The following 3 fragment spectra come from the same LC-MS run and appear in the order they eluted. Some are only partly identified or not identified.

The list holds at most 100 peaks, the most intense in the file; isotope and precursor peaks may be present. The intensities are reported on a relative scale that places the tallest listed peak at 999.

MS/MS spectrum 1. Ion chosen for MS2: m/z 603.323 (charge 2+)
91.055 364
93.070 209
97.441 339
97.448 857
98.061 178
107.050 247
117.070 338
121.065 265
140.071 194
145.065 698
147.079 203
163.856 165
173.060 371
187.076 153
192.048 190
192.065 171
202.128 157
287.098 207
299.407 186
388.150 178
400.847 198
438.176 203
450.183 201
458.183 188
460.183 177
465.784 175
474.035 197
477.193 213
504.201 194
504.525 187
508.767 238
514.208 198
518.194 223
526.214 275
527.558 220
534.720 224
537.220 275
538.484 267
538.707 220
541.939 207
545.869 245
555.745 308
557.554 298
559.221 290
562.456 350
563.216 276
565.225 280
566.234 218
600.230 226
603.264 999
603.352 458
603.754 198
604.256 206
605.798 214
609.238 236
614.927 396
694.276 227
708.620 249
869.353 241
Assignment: LKRLEEEC(cam)K as its M+1 isotope
Confidence: 45%
What each peak is:
565.225,y4
566.234,y4 isotope
694.276,y5

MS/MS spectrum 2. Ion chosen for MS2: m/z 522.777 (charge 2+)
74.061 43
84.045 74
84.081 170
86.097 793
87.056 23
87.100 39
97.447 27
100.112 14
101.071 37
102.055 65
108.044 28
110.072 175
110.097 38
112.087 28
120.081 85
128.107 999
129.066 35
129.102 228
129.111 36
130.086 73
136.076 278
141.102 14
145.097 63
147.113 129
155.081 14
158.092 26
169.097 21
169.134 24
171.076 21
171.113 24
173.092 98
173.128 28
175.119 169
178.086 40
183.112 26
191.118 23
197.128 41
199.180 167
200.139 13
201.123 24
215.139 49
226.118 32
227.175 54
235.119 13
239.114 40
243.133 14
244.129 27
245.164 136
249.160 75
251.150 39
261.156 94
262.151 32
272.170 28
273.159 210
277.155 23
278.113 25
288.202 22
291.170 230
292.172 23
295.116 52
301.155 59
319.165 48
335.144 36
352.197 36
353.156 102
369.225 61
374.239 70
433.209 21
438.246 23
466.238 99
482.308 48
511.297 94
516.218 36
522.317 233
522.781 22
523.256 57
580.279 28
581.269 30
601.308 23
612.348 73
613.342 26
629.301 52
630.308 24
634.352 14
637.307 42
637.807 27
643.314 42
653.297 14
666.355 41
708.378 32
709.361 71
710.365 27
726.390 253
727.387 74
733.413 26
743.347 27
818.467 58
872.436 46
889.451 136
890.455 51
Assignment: (ac)-LYNTHLNK
Confidence: 85%
Intensity explained: 62%
Protein: Unconventional myosin-Va (Myo5a, Q99104)
Position in protein: 527-534
What each peak is:
74.061,imm. T
84.081,imm. K-NH3
86.097,imm. L/I
87.056,imm. N
87.100,imm. L/I isotope
110.072,imm. H
128.107,a1
129.102,y1-H2O
129.111,a1 isotope
130.086,y1-NH3
136.076,imm. Y
147.113,y1
239.114,TH internal
244.129,y2-NH3
251.150,HL internal
261.156,y2
278.113,YN internal
291.170,a2
292.172,a2 isotope
301.155,b2-H2O
319.165,b2
335.144,NTH-H2O internal
352.197,THL internal
353.156,NTH internal
374.239,y3
433.209,b3
466.238,NTHL internal
511.297,y4
516.218,YNTH internal
522.781,p++
612.348,y5
653.297,b5-H2O
708.378,y6-H2O
709.361,y6-NH3
710.365,y6-NH3 isotope
726.390,y6
727.387,y6 isotope
889.451,y7
890.455,y7 isotope

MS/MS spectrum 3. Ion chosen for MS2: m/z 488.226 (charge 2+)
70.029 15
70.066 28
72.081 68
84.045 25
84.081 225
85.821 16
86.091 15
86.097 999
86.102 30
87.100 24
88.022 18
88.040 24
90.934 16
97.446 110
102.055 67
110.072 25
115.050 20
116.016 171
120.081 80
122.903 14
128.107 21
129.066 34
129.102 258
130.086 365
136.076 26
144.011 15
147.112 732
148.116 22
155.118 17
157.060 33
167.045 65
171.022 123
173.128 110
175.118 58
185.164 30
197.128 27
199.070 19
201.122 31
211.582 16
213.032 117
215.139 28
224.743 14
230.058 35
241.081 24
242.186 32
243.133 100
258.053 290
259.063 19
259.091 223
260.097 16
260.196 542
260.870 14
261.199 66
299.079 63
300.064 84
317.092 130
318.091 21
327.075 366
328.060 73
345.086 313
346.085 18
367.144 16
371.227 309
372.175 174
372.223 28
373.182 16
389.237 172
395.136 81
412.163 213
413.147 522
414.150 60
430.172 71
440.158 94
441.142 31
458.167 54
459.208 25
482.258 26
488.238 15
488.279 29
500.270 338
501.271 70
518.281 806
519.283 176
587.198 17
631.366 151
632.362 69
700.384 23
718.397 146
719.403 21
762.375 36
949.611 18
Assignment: C(pyrocam)NSLEEIK
Confidence: 75%
What each peak is:
84.045,imm. E-H2O
84.081,imm. K-NH3
86.097,imm. L/I
87.100,imm. L/I isotope
102.055,imm. E
116.016,a1
129.102,y1-H2O
130.086,y1-NH3
147.112,y1
148.116,y1 isotope
173.128,SL-CO internal
201.122,SL internal
215.139,LE-CO internal
230.058,a2
241.081,EE-H2O internal
242.186,y2-H2O
243.133,LE internal
258.053,b2
259.091,EE internal
260.097,EE internal isotope
260.196,y2
261.199,y2 isotope
317.092,a3
327.075,b3-H2O
328.060,b3-NH3
345.086,b3
371.227,y3-H2O
372.175,LEE internal
373.182,LEE internal isotope
389.237,y3
430.172,a4
440.158,b4-H2O
441.142,b4-NH3
458.167,b4
459.208,SLEE internal
500.270,y4-H2O
501.271,y4-H2O isotope
518.281,y4
519.283,y4 isotope
631.366,y5
700.384,y6-H2O
718.397,y6
719.403,y6 isotope

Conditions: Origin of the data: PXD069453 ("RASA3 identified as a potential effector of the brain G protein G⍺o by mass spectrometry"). organism=Mus musculus. Experimental condition: material: whole brain lysate immunoprecipitate; treatment: anti-Gαo IP, GDP; dose: 100 µM nucleotide; extract: gel plug in-gel tryptic digest. The proteins underwent trypsin digestion. Setup: Q Exactive Plus, HCD.